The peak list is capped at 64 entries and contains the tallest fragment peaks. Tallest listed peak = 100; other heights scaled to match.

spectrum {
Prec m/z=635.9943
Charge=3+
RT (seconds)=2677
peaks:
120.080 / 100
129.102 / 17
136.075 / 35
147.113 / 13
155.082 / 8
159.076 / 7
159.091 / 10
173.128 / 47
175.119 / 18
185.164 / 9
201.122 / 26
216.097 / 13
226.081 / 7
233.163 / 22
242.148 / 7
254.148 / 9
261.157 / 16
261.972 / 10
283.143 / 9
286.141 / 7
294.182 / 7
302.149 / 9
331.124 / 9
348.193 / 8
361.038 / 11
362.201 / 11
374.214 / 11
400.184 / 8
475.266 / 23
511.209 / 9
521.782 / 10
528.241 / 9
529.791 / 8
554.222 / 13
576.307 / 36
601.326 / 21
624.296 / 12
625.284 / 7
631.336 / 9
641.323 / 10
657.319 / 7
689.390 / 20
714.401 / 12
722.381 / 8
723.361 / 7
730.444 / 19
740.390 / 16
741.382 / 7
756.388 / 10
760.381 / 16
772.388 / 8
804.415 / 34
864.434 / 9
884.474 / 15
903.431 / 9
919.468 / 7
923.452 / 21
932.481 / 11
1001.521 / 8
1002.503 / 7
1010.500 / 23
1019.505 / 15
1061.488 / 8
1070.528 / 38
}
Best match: QNGEVIVFSQDLTTAQR
Confidence in the match: 99%
Modified residues: none | Mass error: +1.0 ppm | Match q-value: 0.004 | From protein: Anamorsin homolog (T20B12.7, P41847) | Residues: 80-96 | Taxon: Caenorhabditis elegans | Observed mass: 1904.961 Da
Peak identities: 120.080 -> imm F, 175.119 -> y1, 226.081 -> b2-NH3, 286.141 -> GEV internal, 331.124 -> SQD internal, 374.214 -> y3, 400.184 -> NGEV internal, 475.266 -> y4, 511.209 -> b5-NH3, 528.241 -> b5, 576.307 -> y5, 624.296 -> b6-NH3, 641.323 -> b6, 689.390 -> y6, 722.381 -> b7-H2O, 723.361 -> b7-NH3, 740.390 -> b7, 804.415 -> y7, 932.481 -> y8, 1019.505 -> y9

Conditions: Source organism: Caenorhabditis elegans. Sample conditions: material: embryos; treatment: heat stress (26 °C); extract: GFP-Trap immunoprecipitation. Digestion enzyme: trypsin. MS instrument: Orbitrap Exploris 480 | fragmentation: HCD.